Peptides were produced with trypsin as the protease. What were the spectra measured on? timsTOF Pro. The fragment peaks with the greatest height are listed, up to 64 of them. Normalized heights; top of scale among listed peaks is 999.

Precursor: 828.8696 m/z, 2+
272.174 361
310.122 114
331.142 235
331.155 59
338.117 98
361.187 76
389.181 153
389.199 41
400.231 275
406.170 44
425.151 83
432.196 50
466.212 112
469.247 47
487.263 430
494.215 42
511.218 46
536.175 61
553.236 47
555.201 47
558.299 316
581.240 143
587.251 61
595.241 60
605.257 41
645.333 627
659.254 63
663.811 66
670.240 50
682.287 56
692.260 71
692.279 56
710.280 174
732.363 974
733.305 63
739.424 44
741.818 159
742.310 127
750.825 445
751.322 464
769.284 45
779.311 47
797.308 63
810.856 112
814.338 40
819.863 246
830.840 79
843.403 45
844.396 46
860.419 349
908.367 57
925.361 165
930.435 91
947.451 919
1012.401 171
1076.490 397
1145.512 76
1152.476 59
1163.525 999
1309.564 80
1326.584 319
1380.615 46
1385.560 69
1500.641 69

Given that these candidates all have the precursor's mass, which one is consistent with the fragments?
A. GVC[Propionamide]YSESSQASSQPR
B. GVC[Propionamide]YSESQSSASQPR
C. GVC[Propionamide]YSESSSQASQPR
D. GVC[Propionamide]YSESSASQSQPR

Option B.

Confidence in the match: confident, 99%
Peaks accounted for: 272.174 [y2+]; 400.231 [y3+]; 487.263 [y4+]; 558.299 [y5+]; 645.333 [y6+]; 732.363 [y7+]; 860.419 [y8+]; 947.451 [y9+]; 1076.490 [y10+]; 1163.525 [y11+]; 1326.584 [y12+]; 663.811 [y12++]; 1500.641 [y13+]; 750.825 [y13++]; 331.142 [b3+]; 494.215 [b4+]; 581.240 [b5+]; 710.280 [b6+]; 797.308 [b7+]; 925.361 [b8+]; 1012.401 [b9+]; 1385.560 [b13+]; 469.247 [y4-H2O+]; 843.403 [y8-NH3+]; 930.435 [y9-NH3+]; 1145.512 [y11-H2O+]; 1309.564 [y12-NH3+]; 741.818 [y13-H2O++]; 742.310 [y13-NH3++]; 692.279 [b6-H2O+]; 779.311 [b7-H2O+]; 1152.476 [b11-H2O+]; 466.212 [a4+]; 682.287 [a6+]; 819.863 [precursor-H2O++]; 310.122 [int(C[Propionamide]Y-CO)]; 338.117 [int(C[Propionamide]Y)]; 425.151 [int(C[Propionamide]YS)]; 751.322 [y13++ isotope]